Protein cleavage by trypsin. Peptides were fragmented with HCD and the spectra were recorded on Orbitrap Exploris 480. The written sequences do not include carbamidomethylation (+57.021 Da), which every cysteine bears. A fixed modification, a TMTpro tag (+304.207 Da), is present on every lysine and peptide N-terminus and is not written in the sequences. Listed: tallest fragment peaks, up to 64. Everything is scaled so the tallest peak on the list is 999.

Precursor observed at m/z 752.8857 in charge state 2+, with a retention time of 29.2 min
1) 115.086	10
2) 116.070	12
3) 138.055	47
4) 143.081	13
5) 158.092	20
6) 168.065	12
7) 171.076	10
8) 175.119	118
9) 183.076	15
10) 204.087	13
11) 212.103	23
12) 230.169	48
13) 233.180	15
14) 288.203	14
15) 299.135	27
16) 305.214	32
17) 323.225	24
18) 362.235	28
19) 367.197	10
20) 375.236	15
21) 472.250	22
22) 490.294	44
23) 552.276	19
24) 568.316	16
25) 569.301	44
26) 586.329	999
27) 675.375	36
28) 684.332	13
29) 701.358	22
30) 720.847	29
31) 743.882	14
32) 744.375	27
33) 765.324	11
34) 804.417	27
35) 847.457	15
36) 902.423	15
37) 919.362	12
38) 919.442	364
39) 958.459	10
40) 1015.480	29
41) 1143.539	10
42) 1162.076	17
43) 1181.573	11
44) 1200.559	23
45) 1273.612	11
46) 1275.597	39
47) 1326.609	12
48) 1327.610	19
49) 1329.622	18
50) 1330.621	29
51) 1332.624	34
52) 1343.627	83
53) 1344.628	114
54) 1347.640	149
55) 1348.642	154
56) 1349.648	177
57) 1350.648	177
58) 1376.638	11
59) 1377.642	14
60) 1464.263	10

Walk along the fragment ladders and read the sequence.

Precursor m/z 752.8857 at 2+ works out to 1503.757 Da neutral mass.

Stepping through the y ions from the C-terminus, beginning from water plus a proton (19.018):
y1 175.119: +156.101 = R
y2 288.203: +113.084 = L/I
y3 375.236: +87.033 = S
y5 586.329: +211.093 = a gap consistent with N + P
y6 701.358: +115.029 = D
y8 958.459: +257.101 = a gap consistent with A + W, or C(+57.02) + P, or E + Q
y9 1015.480: +57.021 = G
y10 1143.539: +128.059 = Q
Step from the last y ion to MH+: 361.23 = G with the terminal +304.21

The b series goes from the N-terminus, and its starting value is a proton (1.007):
b1 362.235: +361.228 = G with the terminal +304.21
b2 490.294: +128.059 = Q
b4 675.375: +185.081 = a gap consistent with A + N, or G + Q
b5 804.417: +129.042 = E
b6 919.442: +115.025 = D

Given the precursor mass, the b ion at 675.375 and the y ion at 958.459 break bonds that are 128.06 apart: Q

So far the sequence reads GQGQED[211.093]SLR, with masses in place of the unread parts. Each L may be isoleucine.

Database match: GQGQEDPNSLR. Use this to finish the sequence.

Gap 211.093 -> PN (211.096)
Whole peptide: calculated 1503.760 Da, measured 1503.757.

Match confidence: 99%
Assigned peaks: 158.092 y1-NH3+, 175.119 y1+, 212.103 int PN, 288.203 y2+, 299.135 int PNS, 305.214 intact tag, 362.235 b1+, 375.236 y3+, 472.250 y4-NH3+, 490.294 b2+, 568.316 y5-H2O+, 569.301 y5-NH3+, 586.329 y5+, 675.375 b4+, 684.332 y6-NH3+, 701.358 y6+, 743.882 prec-H2O++, 744.375 prec-NH3++, 804.417 b5+, 902.423 b6-NH3+, 919.442 b6+, 958.459 y8+, 1015.480 y9+, 1143.539 y10+